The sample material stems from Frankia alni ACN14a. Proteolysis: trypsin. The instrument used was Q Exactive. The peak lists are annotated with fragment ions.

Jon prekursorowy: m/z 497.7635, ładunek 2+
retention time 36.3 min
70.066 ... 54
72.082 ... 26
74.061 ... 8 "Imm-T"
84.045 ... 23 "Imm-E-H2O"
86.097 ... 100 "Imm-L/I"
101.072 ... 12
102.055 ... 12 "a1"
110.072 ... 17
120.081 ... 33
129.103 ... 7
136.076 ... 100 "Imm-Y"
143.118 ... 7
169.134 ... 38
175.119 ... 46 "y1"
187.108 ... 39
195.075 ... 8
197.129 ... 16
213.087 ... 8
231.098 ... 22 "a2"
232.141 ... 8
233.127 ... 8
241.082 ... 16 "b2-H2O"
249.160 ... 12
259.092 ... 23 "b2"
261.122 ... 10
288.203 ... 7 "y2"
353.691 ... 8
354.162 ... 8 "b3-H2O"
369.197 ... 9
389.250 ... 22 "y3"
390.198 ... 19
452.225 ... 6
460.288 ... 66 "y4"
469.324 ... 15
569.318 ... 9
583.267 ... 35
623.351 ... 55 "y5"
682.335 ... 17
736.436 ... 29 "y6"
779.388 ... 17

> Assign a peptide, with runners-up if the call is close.
EELYATLR 99%

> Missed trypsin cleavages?
There are none.

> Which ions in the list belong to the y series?
y1, y2, y3, y4, y5 and y6.